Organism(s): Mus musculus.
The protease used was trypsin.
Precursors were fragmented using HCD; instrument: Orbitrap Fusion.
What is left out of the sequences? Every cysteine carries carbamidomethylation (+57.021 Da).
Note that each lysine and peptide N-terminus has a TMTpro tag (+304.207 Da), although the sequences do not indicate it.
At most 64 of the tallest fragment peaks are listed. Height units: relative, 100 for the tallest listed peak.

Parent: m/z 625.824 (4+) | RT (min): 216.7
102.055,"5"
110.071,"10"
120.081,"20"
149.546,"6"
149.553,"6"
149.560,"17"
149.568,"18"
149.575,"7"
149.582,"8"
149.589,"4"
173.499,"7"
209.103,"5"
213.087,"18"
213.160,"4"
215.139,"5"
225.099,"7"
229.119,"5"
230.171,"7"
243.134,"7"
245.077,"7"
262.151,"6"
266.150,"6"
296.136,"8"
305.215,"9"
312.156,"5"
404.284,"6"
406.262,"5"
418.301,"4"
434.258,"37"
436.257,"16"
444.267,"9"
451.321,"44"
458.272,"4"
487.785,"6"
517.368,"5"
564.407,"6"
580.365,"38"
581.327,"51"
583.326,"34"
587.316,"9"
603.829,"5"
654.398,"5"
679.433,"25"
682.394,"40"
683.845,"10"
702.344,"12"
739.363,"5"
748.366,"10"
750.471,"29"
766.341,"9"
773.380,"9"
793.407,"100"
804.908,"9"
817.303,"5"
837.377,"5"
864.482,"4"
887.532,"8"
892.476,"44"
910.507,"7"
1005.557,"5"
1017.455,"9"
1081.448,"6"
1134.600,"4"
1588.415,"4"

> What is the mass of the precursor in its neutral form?
It is 2499.267 Da, since (m/z − 1.00728) × 4 gives that value.

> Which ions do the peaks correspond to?
451.321 y1; 580.365 y2; 679.433 y3; 750.471 y4; 887.532 y5; 444.267 y5^2; 487.785 y6^2; 603.829 y8^2; 683.845 y9^2; 748.366 y10^2; 804.908 y11^2; 434.258 b1; 581.327 b2; 793.407 b4; 892.476 b5; 1005.557 b6; 1134.600 b7; 739.363 y10-H2O^2; 406.262 a1; 864.482 a5; 209.103 internal HA; 213.087 internal PD; 213.160 internal VL; 215.139 internal LE-CO; 225.099 internal SH; 229.119 internal VE; 243.134 internal LE; 296.136 internal SHA; 312.156 internal PDV; 102.055 immonium E; 110.071 immonium H; 120.081 immonium F; 305.215 intact tag

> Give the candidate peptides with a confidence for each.
- EFPDVLECTMSHAVEK, confident, 99%

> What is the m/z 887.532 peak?
That's y5 at m/z 887.532, in other words the last 5 residues (HAVEK), charge 1+.

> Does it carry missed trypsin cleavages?
No missed cleavages.

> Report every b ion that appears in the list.
b1, b2, b4, b5, b6 and b7.